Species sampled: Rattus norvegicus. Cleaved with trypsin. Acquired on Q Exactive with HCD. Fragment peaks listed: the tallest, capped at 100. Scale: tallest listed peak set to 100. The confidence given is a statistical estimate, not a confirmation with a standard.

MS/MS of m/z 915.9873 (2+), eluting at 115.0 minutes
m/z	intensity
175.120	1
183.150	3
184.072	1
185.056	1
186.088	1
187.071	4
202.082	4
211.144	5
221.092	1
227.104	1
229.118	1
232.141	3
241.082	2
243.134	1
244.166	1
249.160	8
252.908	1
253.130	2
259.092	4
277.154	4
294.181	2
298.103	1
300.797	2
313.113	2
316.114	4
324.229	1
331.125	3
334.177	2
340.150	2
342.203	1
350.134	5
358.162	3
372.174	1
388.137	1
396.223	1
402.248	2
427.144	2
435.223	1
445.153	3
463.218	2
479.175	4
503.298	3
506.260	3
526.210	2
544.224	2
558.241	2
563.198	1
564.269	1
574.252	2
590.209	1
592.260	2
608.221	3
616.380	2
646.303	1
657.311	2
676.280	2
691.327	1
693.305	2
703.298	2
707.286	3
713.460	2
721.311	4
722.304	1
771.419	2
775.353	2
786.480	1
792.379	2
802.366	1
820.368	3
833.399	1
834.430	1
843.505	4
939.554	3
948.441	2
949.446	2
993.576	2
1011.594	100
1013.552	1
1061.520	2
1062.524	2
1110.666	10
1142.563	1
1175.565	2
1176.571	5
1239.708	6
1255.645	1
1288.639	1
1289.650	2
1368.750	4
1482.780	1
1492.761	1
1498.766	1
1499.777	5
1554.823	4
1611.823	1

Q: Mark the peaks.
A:
175.120: y1
186.088: int. AGG
187.071: int. GE
221.092: int. YG
229.118: int. EV
232.141: y2
241.082: int. EE-H2O
249.160: a2
259.092: int. EE
277.154: b2
298.103: int. GEE-H2O
316.114: int. GEE
334.177: b3
340.150: int. EEV-H2O
350.134: int. YGE
358.162: int. EEV
388.137: int. EEE
396.223: int. PAGGI
402.248: y4
435.223: a4
463.218: b4
479.175: int. YGEE
503.298: y5
564.269: a5
574.252: b5-H2O
592.260: b5
616.380: y6
693.305: a6
703.298: b6-H2O
721.311: b6
786.480: y8
792.379: a7
802.366: b7-H2O
820.368: b7
843.505: y9
993.576: y11-H2O
1011.594: y11
1110.666: y12
1239.708: y13
1368.750: y14
1554.823: y16

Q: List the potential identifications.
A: LYGEEEVPAGGIITGIGR, probability 99%
Probably co-isolated: NSEPLINLDVNNPDFK (2+), giving b2 202.082, y2 294.181, b3 331.125, y4 506.260, y8 948.441, y10 1175.565